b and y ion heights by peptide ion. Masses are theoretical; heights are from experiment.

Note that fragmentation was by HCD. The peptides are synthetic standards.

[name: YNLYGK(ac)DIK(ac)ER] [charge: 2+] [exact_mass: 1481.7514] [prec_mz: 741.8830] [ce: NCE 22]
175.119: 800 (y1+)
278.114: 7001 (b2+)
304.162: 1200 (y2+)
391.198: 6899 (b3+)
465.256: 200 (y7++)
474.267: 2199 (y3+)
546.788: 1200 (y8++)
554.261: 2099 (b4+)
587.351: 1000 (y4+)
603.330: 5698 (y9++)
611.282: 400 (b5+)
660.351: 1200 (y10++)
702.378: 3601 (y5+)
781.388: 1100 (b6+)
872.484: 1400 (y6+)
896.415: 500 (b7+)
929.505: 9999 (y7+)
1009.499: 700 (b8+)
1092.568: 7001 (y8+)
1179.604: 400 (b9+)
1205.652: 2400 (y9+)
1308.647: 300 (b10+)
1319.695: 100 (y10+)

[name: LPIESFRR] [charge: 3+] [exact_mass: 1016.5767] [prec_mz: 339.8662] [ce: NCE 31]
175.119: 3601 (y1+)
211.144: 1100 (b2+)
283.164: 2099 (y4++)
331.220: 100 (y2+)
347.685: 3501 (y5++)
404.227: 9999 (y6++)
452.754: 9599 (y7++)
478.288: 100 (y3+)
565.320: 800 (y4+)
694.363: 1100 (y5+)
807.447: 400 (y6+)

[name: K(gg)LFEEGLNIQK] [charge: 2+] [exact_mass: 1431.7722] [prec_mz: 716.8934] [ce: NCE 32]
147.113: 1100 (y1+)
275.171: 1600 (y2+)
356.229: 2099 (b2+)
388.255: 1100 (y3+)
502.298: 1400 (y4+)
503.298: 2400 (b3+)
615.382: 500 (y5+)
632.340: 700 (b4+)
672.404: 2300 (y6+)
761.383: 700 (b5+)
801.446: 1999 (y7+)
818.404: 600 (b6+)
930.489: 2900 (y8+)
931.488: 1800 (b7+)
1045.531: 1200 (b8+)
1077.557: 9999 (y9+)
1158.615: 600 (b9+)
1190.642: 2099 (y10+)
1286.674: 200 (b10+)

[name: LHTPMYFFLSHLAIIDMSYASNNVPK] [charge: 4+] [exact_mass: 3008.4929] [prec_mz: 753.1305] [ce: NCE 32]
147.113: 1600 (y1+)
244.166: 9999 (y2+)
251.150: 9901 (b2+)
343.234: 800 (y3+)
352.198: 7597 (b3+)
365.198: 200 (y7++)
446.730: 700 (y8++)
457.277: 400 (y4+)
571.320: 900 (y5+)
658.352: 5097 (y6+)
687.837: 800 (b11++)
729.389: 6498 (y7+)
743.354: 300 (b6+)
744.379: 1000 (b12++)
779.897: 3401 (b13++)
836.439: 3601 (b14++)
890.423: 500 (b7+)
892.452: 3300 (y8+)
892.981: 1200 (b15++)
950.495: 3300 (b16++)
979.484: 2300 (y9+)
1016.015: 400 (b17++)
1037.491: 400 (b8+)
1059.531: 800 (b18++)
1110.525: 300 (y10+)
1237.607: 700 (b10+)

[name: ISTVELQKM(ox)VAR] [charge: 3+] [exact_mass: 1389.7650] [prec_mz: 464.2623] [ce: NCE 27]
175.119: 300 (y1+)
201.123: 1300 (b2+)
246.156: 200 (y2+)
345.224: 200 (y3+)
431.252: 400 (y7++)
492.260: 500 (y4+)
495.774: 1500 (y8++)
530.282: 100 (b5+)
545.308: 1400 (y9++)
595.832: 4899 (y10++)
620.355: 500 (y5+)
639.348: 9999 (y11++)
748.413: 600 (y6+)
861.497: 600 (y7+)
990.540: 500 (y8+)

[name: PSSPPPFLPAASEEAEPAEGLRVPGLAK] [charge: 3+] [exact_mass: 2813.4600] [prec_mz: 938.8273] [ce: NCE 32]
147.113: 1899 (y1+)
185.092: 2500 (b2+)
218.150: 1700 (y2+)
272.124: 1600 (b3+)
331.234: 200 (y3+)
369.177: 1300 (b4+)
455.795: 500 (y9++)
466.230: 500 (b5+)
485.308: 3000 (y5+)
584.377: 500 (y6+)
604.362: 6699 (y12++)
668.883: 700 (y13++)
704.401: 600 (y14++)
710.351: 800 (b7+)
740.478: 400 (y7+)
768.923: 300 (y15++)
823.435: 2800 (b8+)
833.444: 300 (y16++)
876.960: 700 (y17++)
912.479: 700 (y18++)
920.488: 300 (b9+)
947.997: 400 (y19++)
996.523: 9999 (y20++)
1053.066: 1400 (y21++)
1126.600: 500 (y22++)
1149.594: 300 (b12+)
1175.126: 4299 (y23++)
1207.716: 8300 (y12+)
1223.652: 8100 (y24++)
1272.179: 2099 (y25++)
1278.636: 400 (b13+)
1315.695: 300 (y26++)
1336.758: 1400 (y13+)
1407.795: 1000 (y14+)
1536.838: 700 (y15+)
1607.759: 200 (b16+)
1665.881: 300 (y16+)
1752.913: 400 (y17+)
1823.950: 200 (y18+)
1992.040: 700 (y20+)

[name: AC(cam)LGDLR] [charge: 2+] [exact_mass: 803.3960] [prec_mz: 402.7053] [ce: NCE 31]
175.119: 1400 (y1+)
232.075: 3000 (b2+)
288.203: 9999 (y2+)
367.187: 200 (y6++)
403.230: 800 (y3+)
460.251: 3501 (y4+)
573.336: 6000 (y5+)
733.366: 500 (y6+)

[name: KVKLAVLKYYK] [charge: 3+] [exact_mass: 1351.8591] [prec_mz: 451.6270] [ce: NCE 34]
147.113: 5667 (y1+)
228.171: 3000 (b2+)
270.697: 333 (b5++)
310.176: 6330 (y2+)
356.266: 1000 (b3+)
357.713: 1666 (y5++)
407.247: 667 (y6++)
442.766: 667 (y7++)
469.350: 667 (b4+)
473.239: 9999 (y3+)
499.308: 667 (y8++)
540.387: 1999 (b5+)
563.355: 3665 (y9++)
601.334: 7998 (y4+)
612.889: 1999 (y10++)
639.455: 3000 (b6+)
714.419: 7664 (y5+)
752.539: 2333 (b7+)
813.487: 2667 (y6+)
884.524: 4666 (y7+)
997.608: 5333 (y8+)

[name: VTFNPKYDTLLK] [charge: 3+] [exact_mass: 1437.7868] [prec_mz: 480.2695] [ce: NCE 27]
147.113: 400 (y1+)
201.123: 700 (b2+)
260.197: 300 (y2+)
474.329: 400 (y4+)
489.287: 1600 (y8++)
546.308: 1100 (y9++)
589.356: 200 (y5+)
619.843: 4599 (y10++)
670.366: 9999 (y11++)
752.419: 700 (y6+)
880.514: 100 (y7+)
977.567: 1800 (y8+)
1091.609: 300 (y9+)

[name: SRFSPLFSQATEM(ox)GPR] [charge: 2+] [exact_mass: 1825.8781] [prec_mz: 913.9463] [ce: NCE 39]
175.119: 6664 (y1+)
244.140: 9999 (b2+)
272.172: 3635 (y2+)
329.193: 8788 (y3+)
391.209: 2727 (b3+)
461.743: 909 (b8++)
476.229: 2121 (y4+)
478.241: 4243 (b4+)
525.772: 909 (b9++)
561.291: 1212 (b10++)
688.378: 5151 (b6+)
777.356: 1212 (y7+)
835.446: 6362 (b7+)
922.478: 3029 (b8+)
992.447: 1515 (y9+)
1050.537: 4243 (b9+)
1121.574: 2727 (b10+)
1139.515: 1212 (y10+)
1222.621: 1515 (b11+)
1351.664: 7577 (b12+)

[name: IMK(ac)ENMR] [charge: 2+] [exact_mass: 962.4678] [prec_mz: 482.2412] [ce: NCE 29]
175.119: 800 (y1+)
245.132: 800 (b2+)
306.159: 200 (y2+)
360.179: 1600 (y5++)
415.237: 500 (b3+)
420.202: 1100 (y3+)
425.699: 2700 (y6++)
549.245: 3300 (y4+)
658.323: 200 (b5+)
719.350: 9999 (y5+)
850.391: 5600 (y6+)

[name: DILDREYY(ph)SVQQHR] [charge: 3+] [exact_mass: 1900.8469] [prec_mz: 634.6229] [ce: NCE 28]
175.119: 1200 (y1+)
229.118: 2400 (b2+)
284.651: 200 (y4++)
312.178: 1200 (y2+)
334.185: 200 (y5++)
377.701: 300 (y6++)
440.236: 1500 (y3+)
499.216: 200 (y7++)
568.295: 3601 (y4+)
574.737: 300 (b8++)
667.363: 600 (y5+)
723.320: 1200 (y10++)
742.373: 700 (b6+)
754.395: 1200 (y6+)
780.833: 2900 (y11++)
837.375: 9999 (y12++)
905.436: 1100 (b7+)
997.425: 300 (y7+)
1148.466: 300 (b8+)
1235.498: 800 (b9+)
1334.566: 200 (b10+)

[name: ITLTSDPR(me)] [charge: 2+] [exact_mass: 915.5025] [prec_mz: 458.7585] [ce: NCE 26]
189.135: 300 (y1+)
215.139: 4199 (b2+)
286.187: 9999 (y2+)
351.693: 200 (y6++)
401.214: 200 (y3+)
429.271: 300 (b4+)
488.246: 1100 (y4+)
589.294: 3200 (y5+)
631.330: 200 (b6+)
702.378: 4899 (y6+)
803.426: 2199 (y7+)